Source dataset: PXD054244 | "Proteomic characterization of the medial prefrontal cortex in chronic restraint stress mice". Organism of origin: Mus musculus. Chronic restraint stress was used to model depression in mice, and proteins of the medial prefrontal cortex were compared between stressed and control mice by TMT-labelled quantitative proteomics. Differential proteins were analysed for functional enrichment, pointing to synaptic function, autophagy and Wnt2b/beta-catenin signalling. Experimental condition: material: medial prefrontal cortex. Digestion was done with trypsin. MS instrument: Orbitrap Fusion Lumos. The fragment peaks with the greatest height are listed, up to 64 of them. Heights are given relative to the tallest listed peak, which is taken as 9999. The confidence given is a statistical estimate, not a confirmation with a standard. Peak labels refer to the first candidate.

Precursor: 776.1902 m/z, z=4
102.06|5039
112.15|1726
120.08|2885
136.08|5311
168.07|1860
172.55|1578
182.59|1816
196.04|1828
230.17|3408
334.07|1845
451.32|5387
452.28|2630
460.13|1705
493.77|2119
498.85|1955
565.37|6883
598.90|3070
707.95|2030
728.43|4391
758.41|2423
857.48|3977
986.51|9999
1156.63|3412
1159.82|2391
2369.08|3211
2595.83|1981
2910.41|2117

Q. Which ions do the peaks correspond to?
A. imm(E) = 102.06, imm(F) = 120.08, imm(Y) = 136.08, y1 = 451.32, b1 = 452.28, y3 2+ = 498.85, b2 = 565.37, y5 2+ = 598.90, y7 2+ = 707.95, b3 = 728.43, b4 = 857.48, b5 = 986.51, b7 = 1156.63

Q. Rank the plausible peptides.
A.
1) [TMTpro]-FLYEELGLDSTDAFEALK[TMTpro]K[TMTpro], 0.99

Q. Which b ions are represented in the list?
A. b1, b2, b3, b4, b5 and b7.

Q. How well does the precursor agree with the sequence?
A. We calculate m/z 776.1861, so the error is +5.2 ppm.